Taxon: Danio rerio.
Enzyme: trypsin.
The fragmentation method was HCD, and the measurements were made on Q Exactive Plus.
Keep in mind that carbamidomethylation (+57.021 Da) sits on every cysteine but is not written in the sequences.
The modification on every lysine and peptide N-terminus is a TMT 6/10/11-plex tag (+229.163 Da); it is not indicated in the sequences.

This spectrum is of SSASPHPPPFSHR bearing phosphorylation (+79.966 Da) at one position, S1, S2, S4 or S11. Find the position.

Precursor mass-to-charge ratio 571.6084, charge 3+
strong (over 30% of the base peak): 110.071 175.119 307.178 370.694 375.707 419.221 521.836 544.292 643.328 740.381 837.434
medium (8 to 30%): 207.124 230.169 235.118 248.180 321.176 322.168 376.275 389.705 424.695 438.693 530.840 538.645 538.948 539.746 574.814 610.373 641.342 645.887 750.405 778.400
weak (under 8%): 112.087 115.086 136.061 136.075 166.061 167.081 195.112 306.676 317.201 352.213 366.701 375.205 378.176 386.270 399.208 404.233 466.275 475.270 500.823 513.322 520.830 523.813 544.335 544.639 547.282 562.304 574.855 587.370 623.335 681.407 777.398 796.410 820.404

S4 fits b2 at 404.233 and b3 at 475.270; the alternative, S2, fails to. Modification at S4 explains b1 at 317.201, b2 at 404.233 and b3 at 475.270; modification at S1 does not. Placement on S4 fits y6^2 at 370.694, y7^2 at 419.221 and y7 at 837.434; placement on S11 does not. Modified at S4: SSAS(ph)PHPPPFSHR.

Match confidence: 0.99
Interpreted peaks: 110.071 = immonium H; 112.087 = immonium R-17; 175.119 = y1; 195.112 = internal PP; 207.124 = internal PH-28; 230.169 = intact tag; 235.118 = internal PH; 317.201 = b1; 322.168 = y5^2; 370.694 = y6^2; 389.705 = b6-98^2; 399.208 = y3; 404.233 = b2; 419.221 = y7^2; 438.693 = b6^2; 475.270 = b3; 538.948 = parent-98^3; 544.292 = b4-98; 641.342 = b5-98; 643.328 = y5; 740.381 = y6; 778.400 = b6-98; 820.404 = y7-17; 837.434 = y7